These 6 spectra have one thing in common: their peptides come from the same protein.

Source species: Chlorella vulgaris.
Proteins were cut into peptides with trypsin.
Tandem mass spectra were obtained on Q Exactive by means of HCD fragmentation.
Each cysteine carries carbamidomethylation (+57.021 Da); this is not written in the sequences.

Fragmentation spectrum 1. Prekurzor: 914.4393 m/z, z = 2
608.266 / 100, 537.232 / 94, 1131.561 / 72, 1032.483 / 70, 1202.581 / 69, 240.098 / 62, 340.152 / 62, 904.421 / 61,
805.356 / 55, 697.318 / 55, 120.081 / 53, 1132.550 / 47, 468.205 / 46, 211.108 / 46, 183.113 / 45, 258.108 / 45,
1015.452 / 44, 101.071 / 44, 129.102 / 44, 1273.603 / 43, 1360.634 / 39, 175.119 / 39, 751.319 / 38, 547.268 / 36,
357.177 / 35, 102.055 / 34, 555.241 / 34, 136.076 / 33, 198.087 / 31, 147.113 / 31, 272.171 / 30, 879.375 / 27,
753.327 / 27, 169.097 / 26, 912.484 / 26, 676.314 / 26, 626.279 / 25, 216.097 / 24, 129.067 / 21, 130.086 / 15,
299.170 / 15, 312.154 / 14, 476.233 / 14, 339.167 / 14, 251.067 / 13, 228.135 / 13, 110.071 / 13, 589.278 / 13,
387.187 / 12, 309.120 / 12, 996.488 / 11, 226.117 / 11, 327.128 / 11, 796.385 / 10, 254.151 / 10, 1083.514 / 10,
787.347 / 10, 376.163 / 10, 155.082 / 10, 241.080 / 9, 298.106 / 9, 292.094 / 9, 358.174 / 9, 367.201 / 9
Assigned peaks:
101.071  imm Q
102.055  imm E
129.102  y1-H2O
130.086  y1-NH3
147.113  y1
183.113  a2
198.087  int QS-H2O
211.108  b2
216.097  int QS
228.135  int VQ
240.098  int EQ-H2O
258.108  int EQ
299.170  int AVQ
312.154  a3
339.167  int VEQ-H2O
340.152  b3
357.177  int VEQ
358.174  int QSAA
387.187  y3-H2O
468.205  b4
476.233  y4
537.232  b5-H2O
547.268  y5
555.241  b5
608.266  b6-H2O
626.279  b6
676.314  y6
697.318  b7
787.347  y7-H2O
796.385  b8
805.356  y7
904.421  y8
1015.452  y9-NH3
1032.483  y9
1131.561  y10
1202.581  y11
1273.603  y12
1360.634  y13
Proposed peptide: [Gln->pyro-Glu]-QVEQSAAVQVEEAAEEK 90%

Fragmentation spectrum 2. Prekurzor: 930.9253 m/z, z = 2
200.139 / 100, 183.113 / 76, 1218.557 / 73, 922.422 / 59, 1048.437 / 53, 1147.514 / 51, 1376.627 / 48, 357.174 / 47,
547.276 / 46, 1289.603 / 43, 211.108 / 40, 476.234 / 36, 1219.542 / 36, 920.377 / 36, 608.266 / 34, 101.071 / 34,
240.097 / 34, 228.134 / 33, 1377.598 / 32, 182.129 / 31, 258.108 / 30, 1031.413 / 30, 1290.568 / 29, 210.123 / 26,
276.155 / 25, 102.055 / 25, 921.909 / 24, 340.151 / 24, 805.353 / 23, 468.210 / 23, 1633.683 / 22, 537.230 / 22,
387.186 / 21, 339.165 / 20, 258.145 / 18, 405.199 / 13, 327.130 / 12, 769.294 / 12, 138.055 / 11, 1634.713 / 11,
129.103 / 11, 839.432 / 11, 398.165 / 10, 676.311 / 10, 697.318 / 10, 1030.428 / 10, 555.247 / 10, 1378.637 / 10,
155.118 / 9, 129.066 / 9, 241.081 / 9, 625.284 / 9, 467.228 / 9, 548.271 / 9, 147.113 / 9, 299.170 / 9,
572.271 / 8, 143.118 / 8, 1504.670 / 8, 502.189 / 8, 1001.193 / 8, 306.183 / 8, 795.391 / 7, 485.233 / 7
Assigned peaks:
101.071  a1
102.055  imm E
129.103  y1-H2O
147.113  y1
200.139  a2
210.123  b2-H2O
211.108  b2-NH3
228.134  b2
240.097  int EQ-H2O
258.108  int EQ
258.145  y2-H2O
276.155  y2
299.170  int AVQ
339.165  b3-H2O
340.151  b3-NH3
357.174  b3
387.186  y3-H2O
405.199  y3
467.228  b4-H2O
468.210  b4-NH3
476.234  y4
485.233  b4
547.276  y5
555.247  b5-NH3
572.271  b5
625.284  b6-H2O
676.311  y6
697.318  b7-NH3
795.391  b8-H2O
805.353  y7
920.377  y8
921.909  precursor-H2O²⁺
922.422  precursor-NH3²⁺
1030.428  y9-H2O
1031.413  y9-NH3
1048.437  y9
1147.514  y10
1218.557  y11
1289.603  y12
1376.627  y13
1504.670  y14
Proposed peptide: QVEQSAAVQDEEAAEEK 99%

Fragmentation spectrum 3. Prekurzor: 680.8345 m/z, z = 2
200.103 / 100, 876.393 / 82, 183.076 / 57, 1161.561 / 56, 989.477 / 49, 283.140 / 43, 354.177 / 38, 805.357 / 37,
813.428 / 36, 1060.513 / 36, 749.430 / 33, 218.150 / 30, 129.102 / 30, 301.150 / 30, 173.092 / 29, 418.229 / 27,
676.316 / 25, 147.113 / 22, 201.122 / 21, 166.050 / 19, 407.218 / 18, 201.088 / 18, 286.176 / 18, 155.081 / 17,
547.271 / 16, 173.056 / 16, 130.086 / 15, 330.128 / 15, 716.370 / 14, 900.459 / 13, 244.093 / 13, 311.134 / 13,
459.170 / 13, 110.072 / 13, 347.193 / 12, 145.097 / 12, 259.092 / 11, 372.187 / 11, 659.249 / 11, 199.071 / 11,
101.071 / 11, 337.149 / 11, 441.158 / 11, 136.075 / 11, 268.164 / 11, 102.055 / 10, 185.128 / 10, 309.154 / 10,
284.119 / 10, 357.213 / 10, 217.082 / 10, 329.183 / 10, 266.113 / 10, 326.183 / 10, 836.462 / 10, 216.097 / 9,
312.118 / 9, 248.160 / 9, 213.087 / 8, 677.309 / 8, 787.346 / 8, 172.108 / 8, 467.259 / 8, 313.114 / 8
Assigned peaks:
101.071  imm Q
102.055  imm E
129.102  y1-H2O
130.086  y1-NH3
145.097  int TA-CO
147.113  y1
155.081  int TA-H2O
172.108  a2
173.092  int TA
183.076  b2-NH3
185.128  int AL
200.103  b2
201.088  int AE
201.122  y2-NH3
218.150  y2
259.092  int EE
268.164  int TAL-H2O
283.140  b3-H2O
286.176  int TAL
301.150  b3
312.118  int AEE-H2O
329.183  y3-H2O
330.128  int AEE
347.193  y3
354.177  b4-H2O
357.213  int TALA
372.187  b4
418.229  y4
459.170  int AEEE
467.259  b5-H2O
547.271  y5
676.316  y6
787.346  y7-H2O
805.357  y7
876.393  y8
989.477  y9
1060.513  y10
1161.561  y11
Proposed peptide: AQTALAEEEAEAK 99%

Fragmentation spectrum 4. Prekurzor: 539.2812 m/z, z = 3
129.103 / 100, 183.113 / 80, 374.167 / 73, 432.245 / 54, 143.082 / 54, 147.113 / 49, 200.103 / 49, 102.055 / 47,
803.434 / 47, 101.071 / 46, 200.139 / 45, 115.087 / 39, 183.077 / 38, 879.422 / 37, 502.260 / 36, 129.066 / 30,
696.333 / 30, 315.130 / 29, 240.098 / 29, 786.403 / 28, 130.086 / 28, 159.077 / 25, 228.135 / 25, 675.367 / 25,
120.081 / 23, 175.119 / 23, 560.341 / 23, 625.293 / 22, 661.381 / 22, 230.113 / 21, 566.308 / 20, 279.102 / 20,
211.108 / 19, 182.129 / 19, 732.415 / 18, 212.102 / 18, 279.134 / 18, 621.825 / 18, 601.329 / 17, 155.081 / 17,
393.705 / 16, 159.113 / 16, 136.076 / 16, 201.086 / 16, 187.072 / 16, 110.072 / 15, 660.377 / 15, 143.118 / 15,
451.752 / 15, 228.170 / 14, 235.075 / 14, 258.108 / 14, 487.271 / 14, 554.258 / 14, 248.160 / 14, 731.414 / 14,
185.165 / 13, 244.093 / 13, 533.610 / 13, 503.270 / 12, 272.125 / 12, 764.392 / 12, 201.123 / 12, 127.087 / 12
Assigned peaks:
101.071  a1
102.055  imm E
129.103  y1-H2O
130.086  y1-NH3
147.113  y1
200.139  a2
211.108  b2-NH3
212.102  int SAA-H2O
228.135  b2
230.113  int SAA
248.160  y2
393.705  y7-NH3²⁺
432.245  y4
451.752  y8²⁺
487.271  y9²⁺
533.610  precursor-NH3³⁺
554.258  b5-H2O
560.341  y5
566.308  y11²⁺
621.825  y12-NH3²⁺
625.293  b6-H2O
675.367  y6
696.333  b7-H2O
786.403  y7-NH3
803.434  y7
Proposed peptide: QVEQSAAVQDKPSTK 99%

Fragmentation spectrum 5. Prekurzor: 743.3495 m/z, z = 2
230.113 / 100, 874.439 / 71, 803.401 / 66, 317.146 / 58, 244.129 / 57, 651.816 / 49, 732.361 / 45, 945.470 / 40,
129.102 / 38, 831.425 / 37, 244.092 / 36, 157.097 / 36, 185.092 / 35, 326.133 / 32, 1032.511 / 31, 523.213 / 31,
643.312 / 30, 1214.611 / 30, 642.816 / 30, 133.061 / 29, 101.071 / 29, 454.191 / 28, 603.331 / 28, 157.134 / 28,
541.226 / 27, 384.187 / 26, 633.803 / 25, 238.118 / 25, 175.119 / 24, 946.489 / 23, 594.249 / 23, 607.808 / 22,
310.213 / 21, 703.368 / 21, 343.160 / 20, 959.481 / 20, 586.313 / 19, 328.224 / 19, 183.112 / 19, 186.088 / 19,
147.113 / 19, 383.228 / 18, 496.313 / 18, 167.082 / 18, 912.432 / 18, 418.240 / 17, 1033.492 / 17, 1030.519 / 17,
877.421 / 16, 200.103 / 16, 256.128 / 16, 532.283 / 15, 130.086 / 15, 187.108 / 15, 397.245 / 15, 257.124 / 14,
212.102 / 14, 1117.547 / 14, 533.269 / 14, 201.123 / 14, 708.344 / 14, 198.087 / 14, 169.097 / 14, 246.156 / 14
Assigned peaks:
101.071  imm Q
175.119  y1
183.112  a2
212.102  int SAA-H2O
230.113  int SAA
244.129  int TAA
246.156  y2
326.133  b3
343.160  int VDQ
418.240  y4
454.191  b4
523.213  b5-H2O
532.283  y5
541.226  b5
594.249  b6-H2O
732.361  y7
803.401  y8
874.439  y9
945.470  y10
1032.511  y11
Proposed peptide: [Gln->pyro-Glu]-QVDQSAAAEANTAAR 99%

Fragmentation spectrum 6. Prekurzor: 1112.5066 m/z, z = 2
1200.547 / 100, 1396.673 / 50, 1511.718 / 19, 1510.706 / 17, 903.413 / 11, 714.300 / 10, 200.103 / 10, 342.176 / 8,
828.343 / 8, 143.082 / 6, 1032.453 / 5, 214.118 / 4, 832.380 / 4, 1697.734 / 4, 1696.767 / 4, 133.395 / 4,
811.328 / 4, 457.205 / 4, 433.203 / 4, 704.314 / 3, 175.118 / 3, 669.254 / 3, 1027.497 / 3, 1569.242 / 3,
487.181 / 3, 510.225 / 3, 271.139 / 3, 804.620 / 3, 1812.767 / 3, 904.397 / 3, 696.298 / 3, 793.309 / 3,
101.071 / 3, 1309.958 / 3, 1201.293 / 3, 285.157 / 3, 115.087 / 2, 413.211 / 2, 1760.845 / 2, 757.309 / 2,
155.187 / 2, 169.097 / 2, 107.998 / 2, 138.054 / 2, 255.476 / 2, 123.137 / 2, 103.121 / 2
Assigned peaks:
101.071  imm Q
115.087  a2
143.082  b2
169.097  int PA
175.118  y1
200.103  int AQ
214.118  b3
271.139  int AAQ
342.176  b4
413.211  b5
433.203  y3
510.225  b6-H2O
696.298  b8-H2O
704.314  y6
714.300  b8
811.328  b9-NH3
828.343  b9
832.380  y7
903.413  y8
1032.453  y9
1200.547  y11
1396.673  y13
1510.706  y14
1511.718  y14 isotope
1696.767  y16
Proposed peptide: AAAQADGENPVPAEAQAAEEER 99%

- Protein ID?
  Uncharacterized protein (D9Q98_007998, A0A9D4YTV4).

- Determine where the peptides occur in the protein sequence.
  QVEQSAAVQVEEAAEEK (85-101), QVEQSAAVQDKPSTK (147-161), AQTALAEEEAEAK (405-417), AAAQADGENPVPAEAQAAEEER (468-489), QVEQSAAVQDEEAAEEK (497-513), QVDQSAAAEANTAAR (559-573).

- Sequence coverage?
  Residues covered: 99; residues in the protein: 745; coverage: 13%.